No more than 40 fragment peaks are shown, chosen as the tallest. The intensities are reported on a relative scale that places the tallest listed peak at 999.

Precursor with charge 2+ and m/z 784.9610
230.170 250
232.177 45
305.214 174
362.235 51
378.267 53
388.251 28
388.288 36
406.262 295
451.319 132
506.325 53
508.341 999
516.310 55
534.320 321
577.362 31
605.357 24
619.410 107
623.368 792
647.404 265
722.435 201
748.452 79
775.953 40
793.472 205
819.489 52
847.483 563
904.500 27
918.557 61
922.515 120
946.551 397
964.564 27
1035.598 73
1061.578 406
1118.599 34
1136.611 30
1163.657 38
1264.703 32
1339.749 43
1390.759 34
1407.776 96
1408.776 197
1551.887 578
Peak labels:
451.319  y(1)
508.341  y(2)
623.368  y(3)
722.435  y(4)
793.472  y(5)
922.515  y(6)
1035.598  y(7)
1163.657  y(8)
406.262  b(1)
534.320  b(2)
647.404  b(3)
847.483  b(5)
946.551  b(6)
1061.578  b(7)
1118.599  b(8)
605.357  y(3)-H2O
904.500  y(6)-H2O
516.310  b(2)-H2O
378.267  a(1)
506.325  a(2)
619.410  a(3)
819.489  a(5)
918.557  a(6)
775.953  precursor-H2O 2+
305.214  tag ion
Best match: [+304.2071]-TQLEAVN[+0.9840]GK[+304.2071] (99%)
Modified residues: a TMTpro tag on the N-terminus, deamidation on N7 and a TMTpro tag on K9
Calculated mass: 1567.9067 Da
Matched intensity: 78%
Bond coverage: 8 of 8
Protein's organism: Mus musculus

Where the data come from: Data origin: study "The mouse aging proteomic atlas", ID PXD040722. Organism: Mus musculus. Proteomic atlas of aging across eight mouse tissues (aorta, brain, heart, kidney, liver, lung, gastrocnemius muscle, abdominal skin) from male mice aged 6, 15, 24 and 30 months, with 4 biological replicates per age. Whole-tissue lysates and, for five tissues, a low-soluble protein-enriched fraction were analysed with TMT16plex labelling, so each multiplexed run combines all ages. Sample details: strain: C57BL/6J; genotype: wild type; mixed in run: ages 6, 15, 24 and 30 months. The peptides come from proteins digested with trypsin. Measurements were performed with Orbitrap Fusion Lumos as the instrument.